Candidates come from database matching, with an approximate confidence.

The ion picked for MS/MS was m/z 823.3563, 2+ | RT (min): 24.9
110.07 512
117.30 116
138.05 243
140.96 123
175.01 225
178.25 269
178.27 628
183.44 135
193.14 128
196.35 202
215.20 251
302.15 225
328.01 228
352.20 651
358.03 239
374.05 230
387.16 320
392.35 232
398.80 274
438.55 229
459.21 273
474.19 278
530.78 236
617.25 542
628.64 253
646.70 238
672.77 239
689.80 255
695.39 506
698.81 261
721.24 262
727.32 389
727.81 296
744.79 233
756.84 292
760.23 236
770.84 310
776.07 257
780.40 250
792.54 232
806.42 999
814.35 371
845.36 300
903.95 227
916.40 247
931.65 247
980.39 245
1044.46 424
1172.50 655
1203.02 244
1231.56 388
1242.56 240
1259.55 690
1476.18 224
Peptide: (ac)-SRESDVEAQQSHGSS (prob. 0.99)
PTMs: acetylation on the N-terminus
Elemental formula: C63H100N22O30
Mass error: +0.3 ppm
Intensity explained: 35%
Neutral mass: 1644.698 Da
Order not fixed by the main ion series: S1-D5, V6-E7
Peak assignments:
* 110.07 = Imm-H
* 387.16 = y4
* 474.19 = y5
* 617.25 = b5
* 689.80 = b12-H2O 2+
* 698.81 = b12 2+
* 727.32 = b13 2+
* 770.84 = b14 2+
* 814.35 = precursor-H2O 2+
* 845.36 = b7
* 916.40 = b8
* 1044.46 = b9
* 1172.50 = b10
* 1231.56 = a11
* 1259.55 = b11

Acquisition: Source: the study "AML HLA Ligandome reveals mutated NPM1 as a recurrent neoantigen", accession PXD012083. The analysed material came from Homo sapiens. Recorded for this sample: clinical group: acute myeloid leukemia; extract: HLA-bound peptides (immunoprecipitation). Prep note: protease digestion skipped. Fragmentation = HCD.